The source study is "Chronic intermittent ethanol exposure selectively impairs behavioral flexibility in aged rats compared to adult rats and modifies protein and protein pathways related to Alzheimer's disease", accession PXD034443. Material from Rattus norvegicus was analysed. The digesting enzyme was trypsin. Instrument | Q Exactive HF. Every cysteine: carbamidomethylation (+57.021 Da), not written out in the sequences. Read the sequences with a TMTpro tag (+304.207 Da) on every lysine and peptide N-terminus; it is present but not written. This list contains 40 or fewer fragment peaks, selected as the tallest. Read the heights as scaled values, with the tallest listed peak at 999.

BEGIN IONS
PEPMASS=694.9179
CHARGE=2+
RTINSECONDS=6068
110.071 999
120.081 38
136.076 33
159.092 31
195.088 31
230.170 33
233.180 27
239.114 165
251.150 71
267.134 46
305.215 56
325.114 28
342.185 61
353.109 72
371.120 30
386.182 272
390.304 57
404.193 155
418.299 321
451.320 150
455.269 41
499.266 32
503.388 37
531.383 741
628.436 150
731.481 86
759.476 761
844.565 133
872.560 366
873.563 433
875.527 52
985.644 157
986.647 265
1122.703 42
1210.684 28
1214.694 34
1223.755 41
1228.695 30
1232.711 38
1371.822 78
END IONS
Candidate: LLPMLIHTF
How sure: 99%
Other candidates: none found
Theoretical neutral mass: 1387.8222 Da | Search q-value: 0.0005 | Specificity: one end was not made by the enzyme
Peak identities: 110.071: imm. H, 759.476: b4, 531.383: b2, 872.560: b5, 418.299: b1, 386.182: y3-H2O, 239.114: internal-HT, 985.644: b6, 404.193: y3, 628.436: b3, 844.565: a5, 731.481: a4, 251.150: internal-IH, 342.185: internal-LPM, 390.304: a1, 305.215: whole tag, 267.134: y2, 1122.703: b7, 1223.755: b8, 455.269: internal-LPML, 120.081: imm. F, 503.388: a2, 499.266: y4-H2O